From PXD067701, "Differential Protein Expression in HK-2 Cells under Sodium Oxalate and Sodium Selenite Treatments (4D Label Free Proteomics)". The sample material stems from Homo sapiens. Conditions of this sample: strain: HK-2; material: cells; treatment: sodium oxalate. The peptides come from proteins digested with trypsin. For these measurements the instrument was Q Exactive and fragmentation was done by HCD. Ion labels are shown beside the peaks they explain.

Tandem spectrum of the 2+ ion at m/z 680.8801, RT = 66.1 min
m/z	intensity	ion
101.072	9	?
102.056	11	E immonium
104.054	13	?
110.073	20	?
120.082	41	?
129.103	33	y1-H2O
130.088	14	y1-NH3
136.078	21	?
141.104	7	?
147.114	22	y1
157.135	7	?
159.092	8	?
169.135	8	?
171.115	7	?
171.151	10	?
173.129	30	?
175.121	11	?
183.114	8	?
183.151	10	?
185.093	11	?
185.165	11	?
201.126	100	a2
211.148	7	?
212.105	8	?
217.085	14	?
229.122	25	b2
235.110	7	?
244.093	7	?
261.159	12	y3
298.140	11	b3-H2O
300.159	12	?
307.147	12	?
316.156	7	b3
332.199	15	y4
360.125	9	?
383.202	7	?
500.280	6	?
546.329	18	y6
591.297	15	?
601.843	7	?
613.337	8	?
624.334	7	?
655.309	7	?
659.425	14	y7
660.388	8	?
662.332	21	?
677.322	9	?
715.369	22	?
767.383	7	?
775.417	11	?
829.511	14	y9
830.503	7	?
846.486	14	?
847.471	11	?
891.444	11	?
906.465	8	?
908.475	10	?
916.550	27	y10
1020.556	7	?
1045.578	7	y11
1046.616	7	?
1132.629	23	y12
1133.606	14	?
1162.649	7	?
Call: DISESGLITIAGGK
Reliability: 0.99
Alternatives: -
Elemental formula: C58H101N15O22
Monoisotopic mass: 1359.7246 Da
Precursor mass error: +15.5 ppm
Bond coverage: 9 of 13
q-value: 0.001
Precursor neutral mass: 1359.746 Da
Specificity: one end was not made by the enzyme